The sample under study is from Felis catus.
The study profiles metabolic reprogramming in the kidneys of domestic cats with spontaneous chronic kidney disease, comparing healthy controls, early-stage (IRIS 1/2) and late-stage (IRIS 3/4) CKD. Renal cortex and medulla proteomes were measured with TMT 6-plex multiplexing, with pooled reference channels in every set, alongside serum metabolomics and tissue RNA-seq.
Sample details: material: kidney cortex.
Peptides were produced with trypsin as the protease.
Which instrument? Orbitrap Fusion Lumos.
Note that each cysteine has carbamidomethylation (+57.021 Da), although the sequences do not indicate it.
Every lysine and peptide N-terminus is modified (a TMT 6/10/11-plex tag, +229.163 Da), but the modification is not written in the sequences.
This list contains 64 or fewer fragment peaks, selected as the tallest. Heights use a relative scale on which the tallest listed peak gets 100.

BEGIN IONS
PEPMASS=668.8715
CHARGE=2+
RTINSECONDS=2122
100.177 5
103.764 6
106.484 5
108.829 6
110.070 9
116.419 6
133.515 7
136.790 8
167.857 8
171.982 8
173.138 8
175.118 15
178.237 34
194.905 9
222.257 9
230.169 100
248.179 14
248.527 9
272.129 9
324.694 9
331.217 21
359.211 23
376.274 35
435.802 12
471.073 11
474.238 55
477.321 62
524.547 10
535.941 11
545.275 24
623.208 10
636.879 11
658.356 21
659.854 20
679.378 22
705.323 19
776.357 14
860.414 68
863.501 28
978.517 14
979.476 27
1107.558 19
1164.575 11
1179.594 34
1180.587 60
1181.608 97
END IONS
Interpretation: EDALSDTK (confidence 0.99)
Modified residues: only the fixed ones
Molecular formula: C51[13C]8H99N11[15N]2O21
Error: -0.2 ppm
Intensity explained: 46%
From protein: Clusterin (CLU, A0ABI7ZKA1)
Residues: 92-99
Organism: Felis catus
Precursor neutral mass: 1335.728 Da
Order taken from the database: S5-D6
Explained peaks: 376.274 [y1] | 477.321 [y2] | 679.378 [y4] | 863.501 [y6] | 978.517 [y7] | 359.211 [b1] | 474.238 [b2] | 545.275 [b3] | 658.356 [b4] | 860.414 [b6] | 331.217 [a1] | 230.169 [intact tag]